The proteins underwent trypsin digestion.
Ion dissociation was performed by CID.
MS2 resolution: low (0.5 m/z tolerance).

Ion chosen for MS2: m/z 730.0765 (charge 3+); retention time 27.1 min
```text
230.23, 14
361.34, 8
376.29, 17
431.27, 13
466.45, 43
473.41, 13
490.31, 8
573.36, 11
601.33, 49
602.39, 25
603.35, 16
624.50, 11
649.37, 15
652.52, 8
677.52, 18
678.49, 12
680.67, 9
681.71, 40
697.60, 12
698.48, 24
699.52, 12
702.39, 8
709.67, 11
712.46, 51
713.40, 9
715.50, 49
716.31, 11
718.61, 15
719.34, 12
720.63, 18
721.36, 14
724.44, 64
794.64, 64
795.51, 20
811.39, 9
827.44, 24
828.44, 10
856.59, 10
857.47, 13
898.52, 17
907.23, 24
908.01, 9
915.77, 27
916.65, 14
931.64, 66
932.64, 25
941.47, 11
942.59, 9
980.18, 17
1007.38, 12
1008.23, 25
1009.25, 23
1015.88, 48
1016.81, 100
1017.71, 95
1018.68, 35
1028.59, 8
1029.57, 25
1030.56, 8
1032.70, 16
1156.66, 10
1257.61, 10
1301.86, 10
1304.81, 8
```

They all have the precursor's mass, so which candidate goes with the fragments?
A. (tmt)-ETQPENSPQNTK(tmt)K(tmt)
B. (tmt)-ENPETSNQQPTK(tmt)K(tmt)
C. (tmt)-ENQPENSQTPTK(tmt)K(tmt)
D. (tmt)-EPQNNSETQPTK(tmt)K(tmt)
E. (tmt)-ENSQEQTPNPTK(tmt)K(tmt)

C fits best.

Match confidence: 0.99
Assignments: y1 (376.29); y4^2+ (466.45); b2 (473.41); a3 (573.36); b3 (601.33); b3 isotope (602.39); y7^2+ (624.50); y8^2+ (681.71); b4 (698.48); b4 isotope (699.52); y2-H2O (715.50); y2-H2O isotope (716.31); b11-H2O^2+ (719.34); precursor-H2O^3+ (724.44); y10^2+ (794.64); b5 (827.44); b5 isotope (828.44); b12^2+ (907.23); y12^2+ (915.77); y4 (931.64); y4 isotope (932.64); b6 (941.47); b7 (1028.59); y5 (1032.70); b8 (1156.66); b9 (1257.61)